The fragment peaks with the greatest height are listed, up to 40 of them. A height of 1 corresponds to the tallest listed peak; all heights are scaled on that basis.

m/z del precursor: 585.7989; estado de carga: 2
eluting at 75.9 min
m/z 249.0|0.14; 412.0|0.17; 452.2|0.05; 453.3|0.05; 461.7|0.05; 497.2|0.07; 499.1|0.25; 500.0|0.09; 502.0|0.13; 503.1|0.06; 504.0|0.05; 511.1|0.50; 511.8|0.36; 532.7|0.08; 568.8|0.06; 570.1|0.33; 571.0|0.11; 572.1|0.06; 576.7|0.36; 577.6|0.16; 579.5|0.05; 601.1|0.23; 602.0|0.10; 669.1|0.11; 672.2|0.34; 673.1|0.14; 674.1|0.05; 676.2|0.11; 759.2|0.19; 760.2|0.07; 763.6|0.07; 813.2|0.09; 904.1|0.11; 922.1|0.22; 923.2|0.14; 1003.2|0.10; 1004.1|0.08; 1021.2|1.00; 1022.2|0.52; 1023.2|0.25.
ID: ILMGSVASYVM, probability 0.99
Modifications: none; Chemical formula: C52H87N11O15S2; Calculated monoisotopic mass: 1169.5825 Da; Backbone bonds with an ion: 7 of 10; Termini: one end was not made by the enzyme
Assignments:
ion	m/z
y2	249.0
y3	412.0
y4	499.1
y4+i	500.0
b5	502.0
y5	570.1
y5+i	571.0
p-H2O²⁺	576.7
b6	601.1
b6+i	602.0
y6	669.1
b7	672.2
b7+i	673.1
b8	759.2
b8+i	760.2
y8	813.2
b9	922.1
b9+i	923.2
b10	1021.2
b10+i	1022.2

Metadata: Enzyme used for proteolysis: trypsin. Fragmentation used: CID. Expect fragment mass errors of up to 0.5 m/z.